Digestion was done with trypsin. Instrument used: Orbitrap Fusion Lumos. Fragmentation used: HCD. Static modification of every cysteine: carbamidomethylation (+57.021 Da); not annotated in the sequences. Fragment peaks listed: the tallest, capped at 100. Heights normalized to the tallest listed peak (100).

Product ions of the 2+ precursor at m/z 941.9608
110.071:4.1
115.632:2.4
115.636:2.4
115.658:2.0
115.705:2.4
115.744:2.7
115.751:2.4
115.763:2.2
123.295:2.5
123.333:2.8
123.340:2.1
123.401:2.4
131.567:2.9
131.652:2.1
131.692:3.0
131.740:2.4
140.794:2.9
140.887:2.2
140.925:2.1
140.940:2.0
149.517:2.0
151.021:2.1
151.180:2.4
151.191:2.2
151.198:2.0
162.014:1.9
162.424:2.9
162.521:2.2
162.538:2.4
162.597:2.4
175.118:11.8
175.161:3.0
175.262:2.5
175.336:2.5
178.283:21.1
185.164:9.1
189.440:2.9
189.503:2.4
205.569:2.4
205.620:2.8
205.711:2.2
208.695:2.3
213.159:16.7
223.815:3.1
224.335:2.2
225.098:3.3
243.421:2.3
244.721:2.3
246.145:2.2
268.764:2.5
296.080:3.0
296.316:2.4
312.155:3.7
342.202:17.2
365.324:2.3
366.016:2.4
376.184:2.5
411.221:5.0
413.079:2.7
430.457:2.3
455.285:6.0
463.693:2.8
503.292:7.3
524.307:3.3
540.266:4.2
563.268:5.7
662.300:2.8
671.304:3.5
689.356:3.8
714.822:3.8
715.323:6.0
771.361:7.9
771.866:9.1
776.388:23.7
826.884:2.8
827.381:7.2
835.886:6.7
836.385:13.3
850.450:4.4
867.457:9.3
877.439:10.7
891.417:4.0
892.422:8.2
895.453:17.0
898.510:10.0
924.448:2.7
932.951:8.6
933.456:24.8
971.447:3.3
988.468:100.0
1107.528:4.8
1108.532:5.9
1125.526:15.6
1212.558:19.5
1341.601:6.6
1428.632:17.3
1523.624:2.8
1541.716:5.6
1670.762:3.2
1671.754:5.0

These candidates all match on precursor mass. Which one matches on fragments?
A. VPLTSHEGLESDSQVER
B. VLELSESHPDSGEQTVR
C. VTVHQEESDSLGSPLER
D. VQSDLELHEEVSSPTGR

Answer: B

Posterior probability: 0.99
Labelled peaks:
988.468  y9
776.388  y7
1212.558  y11
1428.632  y13
342.202  b3
895.453  b8
213.159  b2
1125.526  y10
836.385  y15²⁺ isotope
175.118  y1
877.439  b8-H2O
867.457  a8
185.164  a2
771.866  y14²⁺ isotope
932.951  prec-H2O²⁺
892.422  y16²⁺
771.361  y14²⁺
503.292  y4
835.886  y15²⁺
1341.601  y12
455.285  b4
715.323  y13²⁺ isotope
1108.532  b10 isotope
563.268  y10²⁺
1541.716  y14
1671.754  y15 isotope
1107.528  b10
110.071  H immonium
891.417  y8
714.822  y13²⁺
689.356  y6
671.304  y12²⁺
225.098  internal SH
971.447  y9-NH3
524.307  b5-H2O
1670.762  y15
662.300  y12-H2O²⁺
826.884  y15-H2O²⁺